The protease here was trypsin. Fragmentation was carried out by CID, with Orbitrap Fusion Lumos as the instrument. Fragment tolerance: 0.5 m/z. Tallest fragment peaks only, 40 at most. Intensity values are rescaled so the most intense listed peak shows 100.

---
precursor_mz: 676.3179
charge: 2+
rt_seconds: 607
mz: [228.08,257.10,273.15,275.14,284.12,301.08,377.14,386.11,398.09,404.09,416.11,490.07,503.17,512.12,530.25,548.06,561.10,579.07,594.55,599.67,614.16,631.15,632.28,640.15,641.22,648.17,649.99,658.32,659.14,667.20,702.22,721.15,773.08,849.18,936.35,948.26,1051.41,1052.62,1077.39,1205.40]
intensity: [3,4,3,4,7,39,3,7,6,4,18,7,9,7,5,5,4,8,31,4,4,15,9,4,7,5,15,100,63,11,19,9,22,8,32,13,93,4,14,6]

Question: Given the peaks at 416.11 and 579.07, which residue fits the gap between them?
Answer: The gap comes to 162.96. The residue that fits is tyrosine (Y), residue mass 163.06.

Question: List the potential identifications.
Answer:
* YHDYAAQVEQK: 0.99

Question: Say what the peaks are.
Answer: 275.14 (y2); 404.09 (y3); 503.17 (y4); 631.15 (y5); 702.22 (y6); 936.35 (y8); 1051.41 (y9); 594.55 (y10^2+); 301.08 (b2); 416.11 (b3); 579.07 (b4); 649.99 (b5); 721.15 (b6); 849.18 (b7); 948.26 (b8); 1077.39 (b9); 1205.40 (b10); 257.10 (y2-H2O); 386.11 (y3-H2O); 614.16 (y5-NH3); 398.09 (b3-H2O); 561.10 (b4-H2O); 273.15 (a2); 667.20 (prec-H2O^2+)

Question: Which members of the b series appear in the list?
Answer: b2, b3, b4, b5, b6, b7, b8, b9 and b10.

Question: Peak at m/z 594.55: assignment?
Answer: The peak at m/z 594.55 is the ion y10^2+, which here means the last 10 residues (HDYAAQVEQK), charge 2+.

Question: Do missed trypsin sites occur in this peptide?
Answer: No.

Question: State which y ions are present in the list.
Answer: y2, y3, y4, y5, y6, y8, y9 and y10.